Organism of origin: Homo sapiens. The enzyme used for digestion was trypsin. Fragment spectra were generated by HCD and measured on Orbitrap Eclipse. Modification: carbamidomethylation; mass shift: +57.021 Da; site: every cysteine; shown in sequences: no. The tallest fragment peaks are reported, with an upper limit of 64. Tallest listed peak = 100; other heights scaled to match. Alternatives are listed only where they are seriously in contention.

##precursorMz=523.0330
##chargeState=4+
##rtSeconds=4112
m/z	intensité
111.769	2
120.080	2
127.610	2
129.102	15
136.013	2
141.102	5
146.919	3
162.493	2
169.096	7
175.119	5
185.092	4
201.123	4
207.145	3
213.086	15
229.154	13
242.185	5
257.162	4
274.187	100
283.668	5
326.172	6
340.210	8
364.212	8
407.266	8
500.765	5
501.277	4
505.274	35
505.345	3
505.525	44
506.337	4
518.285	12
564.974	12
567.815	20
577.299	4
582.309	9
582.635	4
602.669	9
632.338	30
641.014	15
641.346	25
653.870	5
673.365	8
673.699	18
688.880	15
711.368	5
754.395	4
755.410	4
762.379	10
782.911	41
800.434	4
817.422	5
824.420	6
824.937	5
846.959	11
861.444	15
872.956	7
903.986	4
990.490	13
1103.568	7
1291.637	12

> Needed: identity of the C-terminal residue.
That is arginine (R).

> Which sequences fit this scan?
* APDLKGMLEVFRELTDVR (confidence 0.99)

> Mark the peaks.
imm. F at 120.08; a2 at 141.10; b2 at 169.10; y1 at 175.12; int(PD-CO) at 185.09; int(PD) at 213.09; int(LK) at 242.19; y2-NH3 at 257.16; y2 at 274.19; int(PDL) at 326.17; y17++++ at 505.27; y17++++ 13C at 505.53; y8++ at 518.29; y14+++ at 564.97; y9++ at 567.82; y15+++ at 602.67; y10++ at 632.34; y16+++ at 641.01; y16+++ 13C at 641.35; y17+++ at 673.37; y17+++ 13C at 673.70; y11++ at 688.88; y12++ at 754.40; y13++ at 782.91; b14++ at 800.43; y14++ at 846.96